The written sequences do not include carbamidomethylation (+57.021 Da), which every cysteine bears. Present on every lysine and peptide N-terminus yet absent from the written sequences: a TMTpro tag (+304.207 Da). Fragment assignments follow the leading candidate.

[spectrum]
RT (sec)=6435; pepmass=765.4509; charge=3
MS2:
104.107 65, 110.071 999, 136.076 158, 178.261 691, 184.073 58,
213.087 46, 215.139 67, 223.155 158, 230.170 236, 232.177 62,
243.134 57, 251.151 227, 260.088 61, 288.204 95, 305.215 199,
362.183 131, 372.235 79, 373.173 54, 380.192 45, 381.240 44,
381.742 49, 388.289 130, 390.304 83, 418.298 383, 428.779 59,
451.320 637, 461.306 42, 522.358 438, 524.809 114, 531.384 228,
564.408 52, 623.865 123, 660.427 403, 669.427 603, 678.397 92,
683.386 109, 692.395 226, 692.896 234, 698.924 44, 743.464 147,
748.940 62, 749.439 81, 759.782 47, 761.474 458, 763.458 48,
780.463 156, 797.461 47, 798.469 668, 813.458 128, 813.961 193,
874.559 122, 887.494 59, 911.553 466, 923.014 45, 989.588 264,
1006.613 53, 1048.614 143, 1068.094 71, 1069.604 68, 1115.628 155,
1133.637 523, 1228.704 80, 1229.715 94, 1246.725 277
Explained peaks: none
First choice: none found

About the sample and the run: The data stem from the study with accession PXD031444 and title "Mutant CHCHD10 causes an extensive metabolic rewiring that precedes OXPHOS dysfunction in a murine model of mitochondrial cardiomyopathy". Organism(s): Mus musculus. Conditions of this sample: material: heart. Digest: trypsin. MS2 spectra: HCD, acquired on Orbitrap Fusion Lumos.